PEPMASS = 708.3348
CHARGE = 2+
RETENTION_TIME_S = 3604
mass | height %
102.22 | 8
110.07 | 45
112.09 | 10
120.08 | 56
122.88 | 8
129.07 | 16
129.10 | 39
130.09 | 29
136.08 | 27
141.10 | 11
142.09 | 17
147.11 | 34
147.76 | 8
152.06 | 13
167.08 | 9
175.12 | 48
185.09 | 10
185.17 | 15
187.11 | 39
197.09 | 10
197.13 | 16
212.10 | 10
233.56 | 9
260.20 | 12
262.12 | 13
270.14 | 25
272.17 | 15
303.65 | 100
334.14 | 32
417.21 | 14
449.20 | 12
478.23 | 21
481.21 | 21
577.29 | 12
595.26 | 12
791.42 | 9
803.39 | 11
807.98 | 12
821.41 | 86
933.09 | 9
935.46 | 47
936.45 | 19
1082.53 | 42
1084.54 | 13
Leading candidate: M[Oxidation]K[Carboxymethyl]FNPFVTSDR (75%)
Fragment assignments: {"y1": 175.12, "y4": 478.23, "y5": 577.29, "y7": 821.41, "y8": 935.46, "y9": 1082.53, "b2": 334.14, "b3": 481.21, "b4": 595.26, "y7-H2O": 803.39, "b2-CH4SO": 270.14, "b3-CH4SO": 417.21, "imm. R-NH3": 112.09, "imm. F": 120.08}

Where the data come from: Species in the dataset: Caenorhabditis elegans and Homo sapiens. Worm lysates were used for GFP-Trap or UV-crosslinked biotinylated-probe mRNA pull-down. Bound proteins were digested on-bead with the iST kit (trypsin) and measured label-free on a Q Exactive HF. Protease for the digest: trypsin. Instrument: Q Exactive HF, HCD.